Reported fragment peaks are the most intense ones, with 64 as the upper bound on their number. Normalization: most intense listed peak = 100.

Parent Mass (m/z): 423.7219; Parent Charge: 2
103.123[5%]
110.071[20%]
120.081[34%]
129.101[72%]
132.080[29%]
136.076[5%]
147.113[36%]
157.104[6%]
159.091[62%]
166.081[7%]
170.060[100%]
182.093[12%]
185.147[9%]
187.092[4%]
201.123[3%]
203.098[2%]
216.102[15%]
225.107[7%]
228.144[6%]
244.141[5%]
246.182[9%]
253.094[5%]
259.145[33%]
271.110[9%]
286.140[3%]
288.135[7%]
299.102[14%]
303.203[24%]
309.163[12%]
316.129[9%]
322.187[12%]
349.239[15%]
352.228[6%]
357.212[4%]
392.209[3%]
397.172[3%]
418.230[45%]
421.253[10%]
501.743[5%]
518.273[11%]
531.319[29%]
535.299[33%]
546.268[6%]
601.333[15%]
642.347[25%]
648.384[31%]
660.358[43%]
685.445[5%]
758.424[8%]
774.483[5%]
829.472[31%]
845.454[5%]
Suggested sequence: WEIN(deam)GVK
Certainty: confident
Mods: deamidation on N4; Formula: C39H59N9O12; Matched intensity: 40%; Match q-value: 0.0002; Residues the ladder does not order: none
Assignments:
ion	m/z
y1-H2O	129.101
immonium W	159.091
y4	418.230
y6	660.358
y1	147.113
y5	531.319
y6-H2O	642.347
y3	303.203
y2	246.182
b2	316.129
a2	288.135
int. IN(deam)G	286.140

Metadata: Digestion enzyme: trypsin.